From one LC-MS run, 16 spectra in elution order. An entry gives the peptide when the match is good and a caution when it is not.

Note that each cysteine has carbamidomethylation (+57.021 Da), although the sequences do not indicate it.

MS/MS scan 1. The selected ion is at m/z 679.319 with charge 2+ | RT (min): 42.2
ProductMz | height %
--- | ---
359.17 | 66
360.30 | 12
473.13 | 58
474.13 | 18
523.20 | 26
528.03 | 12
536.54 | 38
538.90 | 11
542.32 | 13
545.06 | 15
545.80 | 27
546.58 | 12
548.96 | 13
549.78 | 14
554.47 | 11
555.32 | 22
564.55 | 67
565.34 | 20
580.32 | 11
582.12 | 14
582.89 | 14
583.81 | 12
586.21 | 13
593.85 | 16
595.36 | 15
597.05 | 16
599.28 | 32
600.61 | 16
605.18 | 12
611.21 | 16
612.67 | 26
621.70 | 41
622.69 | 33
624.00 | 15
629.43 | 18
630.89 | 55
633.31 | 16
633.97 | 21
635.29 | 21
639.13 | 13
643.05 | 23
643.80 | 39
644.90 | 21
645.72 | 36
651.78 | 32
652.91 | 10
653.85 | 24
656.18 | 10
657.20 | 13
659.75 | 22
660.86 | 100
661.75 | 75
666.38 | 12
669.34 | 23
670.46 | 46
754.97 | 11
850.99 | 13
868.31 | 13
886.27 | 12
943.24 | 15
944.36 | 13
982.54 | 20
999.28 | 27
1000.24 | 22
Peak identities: {"y3": 359.17, "y3 isotope": 360.30, "y4": 473.13, "y4 isotope": 474.13, "y9^2+": 536.54, "y5": 586.21, "prec-18^2+": 670.46, "b8-17": 868.31, "y8": 943.24, "b9": 999.28}
Assignment: GDIEENNINPSR, probability 0.90

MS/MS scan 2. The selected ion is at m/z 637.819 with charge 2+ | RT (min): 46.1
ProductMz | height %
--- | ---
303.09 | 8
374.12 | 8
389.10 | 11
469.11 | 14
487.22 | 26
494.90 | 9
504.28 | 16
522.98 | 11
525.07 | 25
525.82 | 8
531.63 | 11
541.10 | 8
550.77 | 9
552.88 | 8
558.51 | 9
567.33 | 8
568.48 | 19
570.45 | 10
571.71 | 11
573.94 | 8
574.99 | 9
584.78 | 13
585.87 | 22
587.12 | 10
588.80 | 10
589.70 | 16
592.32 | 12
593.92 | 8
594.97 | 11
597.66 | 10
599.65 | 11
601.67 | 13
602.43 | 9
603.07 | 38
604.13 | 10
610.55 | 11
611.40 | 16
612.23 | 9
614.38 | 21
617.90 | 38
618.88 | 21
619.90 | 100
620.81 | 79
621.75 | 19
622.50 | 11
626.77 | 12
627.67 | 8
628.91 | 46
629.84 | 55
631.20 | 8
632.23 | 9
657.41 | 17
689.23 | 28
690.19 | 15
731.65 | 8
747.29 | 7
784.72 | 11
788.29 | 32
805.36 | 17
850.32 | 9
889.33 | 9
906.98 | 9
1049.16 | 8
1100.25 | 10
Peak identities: {"y2": 303.09, "b6-18": 469.11, "b6": 487.22, "y11^2+": 550.77, "y5": 617.90, "y5 isotope": 618.88, "prec-18^2+": 628.91, "b8": 657.41, "y6": 689.23, "y6 isotope": 690.19, "y7": 788.29, "b12 or y11": 1100.25}
Assignment: SSAAGIVADEAQR, probability 0.99

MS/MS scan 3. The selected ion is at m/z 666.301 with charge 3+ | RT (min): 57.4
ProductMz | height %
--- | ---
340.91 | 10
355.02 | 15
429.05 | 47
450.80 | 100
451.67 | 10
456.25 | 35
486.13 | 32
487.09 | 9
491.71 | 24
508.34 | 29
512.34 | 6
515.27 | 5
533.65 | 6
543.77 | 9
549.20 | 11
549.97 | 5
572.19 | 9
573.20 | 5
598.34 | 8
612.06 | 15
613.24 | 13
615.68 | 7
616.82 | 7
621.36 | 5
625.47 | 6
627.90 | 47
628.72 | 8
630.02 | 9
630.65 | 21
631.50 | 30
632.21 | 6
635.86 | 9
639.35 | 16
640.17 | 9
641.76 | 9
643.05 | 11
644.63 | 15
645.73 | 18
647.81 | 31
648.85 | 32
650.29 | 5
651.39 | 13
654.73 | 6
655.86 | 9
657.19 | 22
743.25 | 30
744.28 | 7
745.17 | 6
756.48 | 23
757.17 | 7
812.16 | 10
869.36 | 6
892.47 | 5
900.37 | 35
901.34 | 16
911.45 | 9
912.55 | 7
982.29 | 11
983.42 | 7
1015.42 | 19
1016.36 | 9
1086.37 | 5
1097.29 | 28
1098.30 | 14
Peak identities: {"y9^2+": 450.80, "b8^2+": 456.25, "b4": 486.13, "b4 isotope": 487.09, "b9^2+": 491.71, "y10^2+": 508.34, "y11^2+": 543.77, "b10^2+": 549.20, "y6": 572.19, "y13^2+": 627.90, "b6": 743.25, "b6 isotope": 744.28, "y15^2+": 756.48, "b17^2+": 869.36, "y9": 900.37, "y9 isotope": 901.34, "b8": 911.45, "b8 isotope": 912.55, "b9": 982.29, "b9 isotope": 983.42, "y10": 1015.42, "y10 isotope": 1016.36, "y11": 1086.37, "b10": 1097.29, "b10 isotope": 1098.30}
Assignment: PECVPCPAADPCAPSAGIK, probability 0.90

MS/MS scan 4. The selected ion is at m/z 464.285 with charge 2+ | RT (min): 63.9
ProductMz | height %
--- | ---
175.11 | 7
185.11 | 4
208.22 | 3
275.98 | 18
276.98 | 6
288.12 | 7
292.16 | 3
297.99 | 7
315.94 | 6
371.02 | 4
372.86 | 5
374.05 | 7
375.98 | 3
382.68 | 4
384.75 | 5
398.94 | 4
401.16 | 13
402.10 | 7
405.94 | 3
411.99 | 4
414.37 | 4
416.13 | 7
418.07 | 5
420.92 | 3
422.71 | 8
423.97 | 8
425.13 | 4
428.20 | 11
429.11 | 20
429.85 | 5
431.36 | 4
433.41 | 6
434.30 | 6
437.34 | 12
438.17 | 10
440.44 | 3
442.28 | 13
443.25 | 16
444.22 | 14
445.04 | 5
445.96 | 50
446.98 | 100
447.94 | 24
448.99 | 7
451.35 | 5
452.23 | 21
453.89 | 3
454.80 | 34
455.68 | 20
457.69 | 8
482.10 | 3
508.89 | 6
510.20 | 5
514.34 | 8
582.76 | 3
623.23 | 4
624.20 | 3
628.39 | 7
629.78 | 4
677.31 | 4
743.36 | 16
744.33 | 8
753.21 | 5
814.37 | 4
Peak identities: {"y1": 175.11, "b2": 185.11, "y2": 288.12, "y3": 401.16, "prec-18^2+": 454.80, "b5-17": 510.20, "y4": 514.34, "b6-17": 623.23, "y5": 628.39, "y6": 743.36, "y6 isotope": 744.33, "y7": 814.37}
Assignment: LADNLILR, probability 0.90

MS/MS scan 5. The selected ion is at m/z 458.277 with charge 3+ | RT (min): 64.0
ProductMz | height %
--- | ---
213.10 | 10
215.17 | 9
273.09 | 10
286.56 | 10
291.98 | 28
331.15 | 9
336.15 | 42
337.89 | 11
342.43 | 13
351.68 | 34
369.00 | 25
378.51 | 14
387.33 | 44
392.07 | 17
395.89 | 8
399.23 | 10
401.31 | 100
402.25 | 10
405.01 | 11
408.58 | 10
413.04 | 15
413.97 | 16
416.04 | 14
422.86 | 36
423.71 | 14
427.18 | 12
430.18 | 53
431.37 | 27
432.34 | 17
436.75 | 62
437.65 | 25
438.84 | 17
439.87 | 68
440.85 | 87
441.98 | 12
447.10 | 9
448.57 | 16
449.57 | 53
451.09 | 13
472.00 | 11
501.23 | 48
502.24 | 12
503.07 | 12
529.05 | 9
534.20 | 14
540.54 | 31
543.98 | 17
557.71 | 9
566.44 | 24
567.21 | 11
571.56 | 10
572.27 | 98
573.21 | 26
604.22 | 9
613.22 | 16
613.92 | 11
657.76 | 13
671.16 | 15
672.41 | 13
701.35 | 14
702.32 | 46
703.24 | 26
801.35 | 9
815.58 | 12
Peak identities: {"y6^2+": 286.56, "y7^2+": 336.15, "b6^2+": 351.68, "b7^2+": 401.31, "y4": 430.18, "b8^2+": 436.75, "y5": 501.23, "y5 isotope": 502.24, "y11^2+": 566.44, "y6": 572.27, "y6 isotope": 573.21, "b12^2+": 613.92, "b6": 702.32, "b6 isotope": 703.24, "b7": 801.35}
Assignment: LKPEYAVAAGILK, probability 0.99

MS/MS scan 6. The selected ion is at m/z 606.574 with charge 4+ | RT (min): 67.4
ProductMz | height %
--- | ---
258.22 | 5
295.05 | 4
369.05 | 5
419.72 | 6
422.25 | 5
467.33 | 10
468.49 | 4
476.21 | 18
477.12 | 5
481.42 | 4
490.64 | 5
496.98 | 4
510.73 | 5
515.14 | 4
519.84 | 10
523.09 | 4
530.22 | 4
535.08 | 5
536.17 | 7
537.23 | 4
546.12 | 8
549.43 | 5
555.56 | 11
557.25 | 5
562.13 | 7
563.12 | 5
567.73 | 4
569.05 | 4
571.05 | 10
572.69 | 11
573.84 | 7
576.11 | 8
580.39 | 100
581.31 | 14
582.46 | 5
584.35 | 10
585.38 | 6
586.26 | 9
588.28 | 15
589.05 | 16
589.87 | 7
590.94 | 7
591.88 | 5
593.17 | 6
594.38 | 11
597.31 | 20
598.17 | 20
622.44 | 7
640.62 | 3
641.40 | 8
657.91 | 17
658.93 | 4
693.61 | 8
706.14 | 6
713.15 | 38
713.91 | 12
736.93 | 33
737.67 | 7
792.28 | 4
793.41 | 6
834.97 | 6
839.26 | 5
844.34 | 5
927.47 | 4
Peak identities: {"b9^2+": 476.21, "b10^2+": 519.84, "b11^2+": 555.56, "y11^2+": 572.69, "y12^2+": 622.44, "y13^2+": 657.91, "y14^2+": 693.61, "y15^2+": 736.93, "y16^2+": 793.41}
Assignment: LRPGVTLTLSAAVDGQNFNAGGHK, probability 0.90

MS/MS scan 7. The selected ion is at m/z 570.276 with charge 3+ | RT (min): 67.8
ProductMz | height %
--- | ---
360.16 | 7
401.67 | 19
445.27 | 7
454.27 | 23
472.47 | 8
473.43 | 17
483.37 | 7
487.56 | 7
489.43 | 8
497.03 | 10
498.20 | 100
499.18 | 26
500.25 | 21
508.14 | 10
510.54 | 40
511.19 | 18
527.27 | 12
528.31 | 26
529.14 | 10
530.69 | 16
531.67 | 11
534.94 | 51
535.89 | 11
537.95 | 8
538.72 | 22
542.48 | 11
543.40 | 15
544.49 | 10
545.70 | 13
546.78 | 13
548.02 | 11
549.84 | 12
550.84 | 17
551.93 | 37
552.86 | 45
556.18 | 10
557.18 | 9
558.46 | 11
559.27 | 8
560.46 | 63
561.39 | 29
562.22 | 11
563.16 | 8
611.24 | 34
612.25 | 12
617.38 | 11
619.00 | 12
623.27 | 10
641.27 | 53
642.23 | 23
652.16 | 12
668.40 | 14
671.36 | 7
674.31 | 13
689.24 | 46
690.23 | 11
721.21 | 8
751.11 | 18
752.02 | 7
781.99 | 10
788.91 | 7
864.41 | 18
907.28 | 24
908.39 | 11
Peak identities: {"y3": 360.16, "y7^2+": 401.67, "b8-18^2+": 445.27, "b8^2+": 454.27, "y4": 473.43, "b9^2+": 510.54, "y5": 560.46, "y5 isotope": 561.39, "b11^2+": 619.00, "y6-18": 671.36, "y6": 689.24, "y6 isotope": 690.23, "b6": 721.21, "b14^2+": 781.99, "b8": 907.28, "b8 isotope": 908.39}
Assignment: DHFSAYGEIESINVK, probability 0.99

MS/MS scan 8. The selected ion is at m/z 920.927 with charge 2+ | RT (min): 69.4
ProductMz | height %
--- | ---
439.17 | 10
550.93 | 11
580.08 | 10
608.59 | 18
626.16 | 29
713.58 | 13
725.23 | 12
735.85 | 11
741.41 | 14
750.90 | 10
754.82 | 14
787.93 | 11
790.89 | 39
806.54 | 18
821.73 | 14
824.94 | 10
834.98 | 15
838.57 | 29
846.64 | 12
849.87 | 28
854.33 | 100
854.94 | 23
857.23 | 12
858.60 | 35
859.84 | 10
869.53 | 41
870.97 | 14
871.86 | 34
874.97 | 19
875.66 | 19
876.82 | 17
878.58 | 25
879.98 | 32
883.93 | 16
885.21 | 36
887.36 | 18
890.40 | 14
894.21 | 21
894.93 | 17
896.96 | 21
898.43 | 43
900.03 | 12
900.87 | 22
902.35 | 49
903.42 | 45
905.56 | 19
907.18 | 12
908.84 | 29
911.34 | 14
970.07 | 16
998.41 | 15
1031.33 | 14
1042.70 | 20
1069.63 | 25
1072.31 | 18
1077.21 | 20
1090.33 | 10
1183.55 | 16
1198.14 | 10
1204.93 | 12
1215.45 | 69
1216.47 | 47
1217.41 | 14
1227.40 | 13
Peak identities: {"b5": 626.16, "y9": 1031.33, "y11": 1215.45, "y11 isotope": 1216.47}
Assignment: LSDYFPSPYPNENAAR, probability 0.60

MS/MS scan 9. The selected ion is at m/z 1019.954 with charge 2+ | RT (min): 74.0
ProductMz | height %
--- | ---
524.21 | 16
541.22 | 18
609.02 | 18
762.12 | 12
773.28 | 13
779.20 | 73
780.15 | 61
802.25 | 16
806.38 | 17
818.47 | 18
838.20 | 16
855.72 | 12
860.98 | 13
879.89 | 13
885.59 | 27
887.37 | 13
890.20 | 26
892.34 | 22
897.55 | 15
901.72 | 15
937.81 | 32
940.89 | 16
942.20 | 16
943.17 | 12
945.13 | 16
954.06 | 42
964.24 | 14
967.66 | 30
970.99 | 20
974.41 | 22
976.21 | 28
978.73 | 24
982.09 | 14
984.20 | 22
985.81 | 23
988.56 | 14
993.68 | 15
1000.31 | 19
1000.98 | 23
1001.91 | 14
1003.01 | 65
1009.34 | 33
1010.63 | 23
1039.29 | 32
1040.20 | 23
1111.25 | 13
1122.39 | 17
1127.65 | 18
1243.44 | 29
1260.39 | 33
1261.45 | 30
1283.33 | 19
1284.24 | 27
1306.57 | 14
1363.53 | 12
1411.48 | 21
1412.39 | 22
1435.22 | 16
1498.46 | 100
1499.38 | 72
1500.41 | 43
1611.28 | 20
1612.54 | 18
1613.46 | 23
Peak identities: {"b5-17": 524.21, "b5": 541.22, "y6-17": 762.12, "y6": 779.20, "y13^2+": 806.38, "y7": 892.34, "b9": 1000.31, "y8": 1039.29, "y8 isotope": 1040.20, "b11-17": 1243.44, "b11": 1260.39, "b11 isotope": 1261.45, "y10": 1283.33, "y11": 1411.48, "y11 isotope": 1412.39, "y12": 1498.46, "y12 isotope": 1499.38}
Assignment: EANILSQDEFICEEGER, probability 0.90

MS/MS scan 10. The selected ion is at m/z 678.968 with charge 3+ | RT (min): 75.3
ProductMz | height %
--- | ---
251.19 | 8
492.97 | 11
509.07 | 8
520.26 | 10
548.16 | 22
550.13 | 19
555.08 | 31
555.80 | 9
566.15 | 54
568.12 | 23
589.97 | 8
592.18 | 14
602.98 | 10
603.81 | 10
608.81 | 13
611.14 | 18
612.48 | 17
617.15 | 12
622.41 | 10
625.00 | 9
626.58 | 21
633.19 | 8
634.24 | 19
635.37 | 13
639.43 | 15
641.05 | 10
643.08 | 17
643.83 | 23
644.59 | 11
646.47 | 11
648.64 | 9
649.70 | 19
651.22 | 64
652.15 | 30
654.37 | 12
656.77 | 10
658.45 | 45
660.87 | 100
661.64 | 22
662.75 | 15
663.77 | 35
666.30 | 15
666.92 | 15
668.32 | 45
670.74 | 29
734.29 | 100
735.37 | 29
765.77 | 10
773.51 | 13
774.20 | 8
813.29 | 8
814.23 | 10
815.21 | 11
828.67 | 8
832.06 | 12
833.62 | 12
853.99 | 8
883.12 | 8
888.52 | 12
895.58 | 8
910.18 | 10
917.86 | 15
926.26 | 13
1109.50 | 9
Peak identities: {"y4": 509.07, "b5-18": 550.13, "y9^2+": 555.08, "b5": 568.12, "b10^2+": 592.18, "y10^2+": 612.48, "y12^2+": 734.29, "b8": 926.26, "y9": 1109.50}
Assignment: SMEGYPFNPCLTEAQYK, probability 0.90

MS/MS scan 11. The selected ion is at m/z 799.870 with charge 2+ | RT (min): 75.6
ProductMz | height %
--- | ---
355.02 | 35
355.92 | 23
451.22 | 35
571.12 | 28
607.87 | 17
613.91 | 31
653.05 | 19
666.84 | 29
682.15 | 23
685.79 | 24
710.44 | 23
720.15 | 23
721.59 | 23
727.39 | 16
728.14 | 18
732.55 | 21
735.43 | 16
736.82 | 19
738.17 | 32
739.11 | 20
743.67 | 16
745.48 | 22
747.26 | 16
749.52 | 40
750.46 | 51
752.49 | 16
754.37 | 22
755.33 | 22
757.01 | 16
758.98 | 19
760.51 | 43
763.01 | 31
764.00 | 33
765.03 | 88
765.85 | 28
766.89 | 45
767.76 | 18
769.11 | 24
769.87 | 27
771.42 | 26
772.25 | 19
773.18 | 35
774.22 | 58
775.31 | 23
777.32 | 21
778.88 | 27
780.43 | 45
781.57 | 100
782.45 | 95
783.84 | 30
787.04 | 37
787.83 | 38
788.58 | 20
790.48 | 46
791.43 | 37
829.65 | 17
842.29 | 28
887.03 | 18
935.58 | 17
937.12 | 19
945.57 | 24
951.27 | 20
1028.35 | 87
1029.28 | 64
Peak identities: {"y3": 451.22, "b5": 571.12, "y5": 728.14, "prec-18^2+": 790.48, "y6": 842.29, "y7": 1028.35, "y7 isotope": 1029.28}
Assignment: NDNNIWNNYYLR, probability 0.90

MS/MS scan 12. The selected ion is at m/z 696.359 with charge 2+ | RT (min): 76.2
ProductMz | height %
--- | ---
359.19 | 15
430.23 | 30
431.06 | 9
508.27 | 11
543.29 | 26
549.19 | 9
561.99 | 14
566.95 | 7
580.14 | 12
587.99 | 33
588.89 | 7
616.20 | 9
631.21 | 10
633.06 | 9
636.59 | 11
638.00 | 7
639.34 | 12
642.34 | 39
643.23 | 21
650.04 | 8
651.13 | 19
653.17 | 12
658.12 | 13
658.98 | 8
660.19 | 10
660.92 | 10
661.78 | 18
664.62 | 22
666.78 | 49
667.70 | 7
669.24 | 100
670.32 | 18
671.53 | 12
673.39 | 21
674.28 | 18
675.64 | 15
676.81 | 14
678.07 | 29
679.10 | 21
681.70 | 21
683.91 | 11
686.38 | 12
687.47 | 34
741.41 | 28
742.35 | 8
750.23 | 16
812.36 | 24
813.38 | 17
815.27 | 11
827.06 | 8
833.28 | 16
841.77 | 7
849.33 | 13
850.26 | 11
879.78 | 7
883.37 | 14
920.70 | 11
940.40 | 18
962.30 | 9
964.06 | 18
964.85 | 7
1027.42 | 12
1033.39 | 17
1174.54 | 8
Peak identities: {"y3": 359.19, "y4": 430.23, "y4 isotope": 431.06, "y5": 543.29, "b6": 580.14, "y12^2+": 587.99, "b7-18": 633.06, "y6": 642.34, "y6 isotope": 643.23, "b7": 651.13, "prec-18^2+": 687.47, "y7": 741.41, "y7 isotope": 742.35, "b8": 750.23, "y8": 812.36, "b9": 849.33, "y9": 883.37, "y10": 940.40, "b10": 962.30, "y11": 1027.42, "b11": 1033.39, "y12": 1174.54}
Assignment: GCM[Oxidation]SGAAVVLAALR, probability 0.99

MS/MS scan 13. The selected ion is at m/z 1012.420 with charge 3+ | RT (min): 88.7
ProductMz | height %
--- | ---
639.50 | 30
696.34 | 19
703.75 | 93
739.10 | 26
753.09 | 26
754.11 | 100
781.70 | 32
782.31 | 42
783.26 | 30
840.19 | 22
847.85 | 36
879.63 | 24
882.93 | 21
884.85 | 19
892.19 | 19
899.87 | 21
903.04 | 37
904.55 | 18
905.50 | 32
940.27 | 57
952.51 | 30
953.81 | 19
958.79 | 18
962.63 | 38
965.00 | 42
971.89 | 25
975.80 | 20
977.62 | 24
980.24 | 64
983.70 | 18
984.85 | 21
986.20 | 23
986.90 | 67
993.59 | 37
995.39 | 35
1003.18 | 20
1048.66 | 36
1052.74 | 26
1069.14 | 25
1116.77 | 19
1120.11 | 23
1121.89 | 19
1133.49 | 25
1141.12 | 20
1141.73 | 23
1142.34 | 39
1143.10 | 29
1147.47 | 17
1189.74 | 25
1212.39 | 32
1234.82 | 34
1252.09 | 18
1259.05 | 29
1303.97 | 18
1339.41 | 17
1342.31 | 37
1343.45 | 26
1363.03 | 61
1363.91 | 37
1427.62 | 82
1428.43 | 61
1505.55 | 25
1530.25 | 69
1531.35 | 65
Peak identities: {"b12^2+": 703.75, "y7": 754.11, "b14^2+": 782.31, "b15^2+": 847.85, "y9": 940.27, "b18^2+": 983.70, "b19^2+": 1048.66, "y10": 1069.14, "b21^2+": 1141.73, "y21^2+": 1147.47, "y22^2+": 1212.39, "b23^2+": 1234.82, "y24^2+": 1303.97, "y25^2+": 1339.41, "y13": 1342.31, "y13 isotope": 1343.45, "b26^2+": 1363.03, "b27^2+": 1427.62, "b13": 1505.55, "y15": 1530.25, "y15 isotope": 1531.35}
Assignment: EDLAALEKDYEEVGMDSAEGEGEGAEEY, probability 0.99

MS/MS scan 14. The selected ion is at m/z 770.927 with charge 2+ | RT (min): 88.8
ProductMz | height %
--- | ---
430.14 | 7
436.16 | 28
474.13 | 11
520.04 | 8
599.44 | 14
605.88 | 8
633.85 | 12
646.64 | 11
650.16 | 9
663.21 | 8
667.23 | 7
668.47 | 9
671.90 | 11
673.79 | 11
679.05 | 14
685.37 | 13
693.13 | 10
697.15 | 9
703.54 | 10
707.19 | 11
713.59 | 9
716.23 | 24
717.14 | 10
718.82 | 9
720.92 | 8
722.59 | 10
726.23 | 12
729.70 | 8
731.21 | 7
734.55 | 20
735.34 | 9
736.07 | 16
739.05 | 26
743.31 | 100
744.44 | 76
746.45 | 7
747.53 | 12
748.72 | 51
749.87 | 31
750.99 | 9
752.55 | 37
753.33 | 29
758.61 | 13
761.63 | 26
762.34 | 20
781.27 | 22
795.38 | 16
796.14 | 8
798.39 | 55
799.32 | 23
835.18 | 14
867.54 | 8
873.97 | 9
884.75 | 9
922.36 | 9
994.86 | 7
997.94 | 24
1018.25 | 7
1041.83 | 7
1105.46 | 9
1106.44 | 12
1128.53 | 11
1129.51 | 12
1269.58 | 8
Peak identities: {"y4": 436.16, "b7-18": 667.23, "y13^2+": 679.05, "b7": 685.37, "y7": 743.31, "b8-17": 781.27, "b8": 798.39, "b8 isotope": 799.32, "a9": 867.54, "b11": 1105.46, "y11": 1128.53}
Assignment: ALDLGTNLPPLGGFR, probability 0.99

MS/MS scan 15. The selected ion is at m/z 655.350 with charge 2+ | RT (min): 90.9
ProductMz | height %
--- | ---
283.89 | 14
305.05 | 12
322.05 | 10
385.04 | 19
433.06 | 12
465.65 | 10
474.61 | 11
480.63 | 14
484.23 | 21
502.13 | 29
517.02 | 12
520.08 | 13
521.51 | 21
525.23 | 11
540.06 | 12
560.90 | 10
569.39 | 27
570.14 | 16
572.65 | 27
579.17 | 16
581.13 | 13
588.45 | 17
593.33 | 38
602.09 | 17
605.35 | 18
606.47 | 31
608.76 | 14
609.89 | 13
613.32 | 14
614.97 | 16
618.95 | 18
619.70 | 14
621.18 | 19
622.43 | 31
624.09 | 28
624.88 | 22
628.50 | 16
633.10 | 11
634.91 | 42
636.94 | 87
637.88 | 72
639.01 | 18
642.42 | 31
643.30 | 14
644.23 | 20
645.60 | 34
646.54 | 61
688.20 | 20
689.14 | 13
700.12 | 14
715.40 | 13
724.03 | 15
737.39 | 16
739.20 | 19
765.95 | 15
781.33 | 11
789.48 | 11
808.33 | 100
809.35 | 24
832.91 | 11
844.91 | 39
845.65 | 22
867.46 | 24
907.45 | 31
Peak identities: {"b4-18": 385.04, "b5-18": 484.23, "b5": 502.13, "y5": 622.43, "prec-18^2+": 646.54, "b6": 688.20, "y6": 808.33, "y6 isotope": 809.35, "y7": 907.45}
Assignment: GPTFVWTFNLK, probability 0.90

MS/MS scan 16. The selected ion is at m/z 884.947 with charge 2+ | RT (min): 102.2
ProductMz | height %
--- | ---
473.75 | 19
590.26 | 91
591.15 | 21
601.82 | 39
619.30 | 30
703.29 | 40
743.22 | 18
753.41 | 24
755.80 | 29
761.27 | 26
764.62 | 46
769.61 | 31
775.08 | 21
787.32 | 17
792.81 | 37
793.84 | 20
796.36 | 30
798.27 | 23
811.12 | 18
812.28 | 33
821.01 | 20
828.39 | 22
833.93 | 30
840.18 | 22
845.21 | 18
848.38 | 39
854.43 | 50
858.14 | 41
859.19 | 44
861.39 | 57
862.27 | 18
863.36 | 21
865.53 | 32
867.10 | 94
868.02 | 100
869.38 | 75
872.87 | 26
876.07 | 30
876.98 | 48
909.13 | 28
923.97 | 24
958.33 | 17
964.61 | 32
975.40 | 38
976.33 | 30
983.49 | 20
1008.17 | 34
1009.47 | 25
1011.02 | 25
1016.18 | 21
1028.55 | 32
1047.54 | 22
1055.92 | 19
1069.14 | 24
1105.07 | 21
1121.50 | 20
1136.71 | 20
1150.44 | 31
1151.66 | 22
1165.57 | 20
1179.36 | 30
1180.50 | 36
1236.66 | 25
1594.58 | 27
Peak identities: {"y5": 590.26, "y5 isotope": 591.15, "y6": 703.29, "b7-18": 743.22, "b7": 761.27, "y13^2+": 764.62, "y8": 861.39, "y8 isotope": 862.27, "prec-18^2+": 876.07, "y9": 1008.17, "y10": 1121.50, "b11": 1179.36, "b15": 1594.58}
Assignment: GLAYNEIM[Oxidation]SALSNTLR, probability 0.90

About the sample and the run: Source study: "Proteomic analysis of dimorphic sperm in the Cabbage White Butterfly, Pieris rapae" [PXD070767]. The sample was sourced from Pieris rapae rapae. Sample conditions: health: wild-caught adult male. The peptides result from digestion with trypsin. MS instrument: Orbitrap Fusion Lumos | fragmentation: CID. Low-resolution MS/MS; allow 0.5 m/z on fragment masses.